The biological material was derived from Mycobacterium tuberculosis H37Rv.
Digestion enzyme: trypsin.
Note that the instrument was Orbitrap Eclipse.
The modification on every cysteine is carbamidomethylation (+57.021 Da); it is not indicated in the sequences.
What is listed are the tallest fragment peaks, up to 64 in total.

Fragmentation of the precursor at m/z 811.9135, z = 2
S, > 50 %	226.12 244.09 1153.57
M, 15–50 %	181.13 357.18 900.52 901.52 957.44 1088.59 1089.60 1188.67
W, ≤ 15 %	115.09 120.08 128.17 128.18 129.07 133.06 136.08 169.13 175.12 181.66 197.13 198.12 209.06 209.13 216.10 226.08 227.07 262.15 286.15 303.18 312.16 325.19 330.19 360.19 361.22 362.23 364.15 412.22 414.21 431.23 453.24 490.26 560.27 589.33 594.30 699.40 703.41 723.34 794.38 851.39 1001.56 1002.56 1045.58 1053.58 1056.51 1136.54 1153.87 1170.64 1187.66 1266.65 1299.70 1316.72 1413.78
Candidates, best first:
  DQILPVYAEYQQR (0.99)
PTMs: none
Molecular formula: C73H111N19O23
Precursor mass error: +1.5 ppm
Observed mass: 1621.812 Da
Order not fixed by the main ion series: D1-Q2
Annotation: 175.12 y1+ | 303.18 y2+ | 431.23 y3+ | 594.30 y4+ | 723.34 y5+ | 794.38 y6+ | 957.44 y7+ | 1056.51 y8+ | 1153.57 y9+ | 1266.65 y10+ | 244.09 b2+ | 357.18 b3+ | 286.15 y2-NH3+ | 414.21 y3-NH3+ | 1136.54 y9-NH3+ | 226.08 b2-H2O+ | 227.07 b2-NH3+ | 453.24 b4-NH3+ | 216.10 a2+ | 169.13 PV-CO internal | 197.13 PV internal | 360.19 PVY internal | 364.15 YAE internal | 560.27 PVYAE internal | 136.08 Imm-Y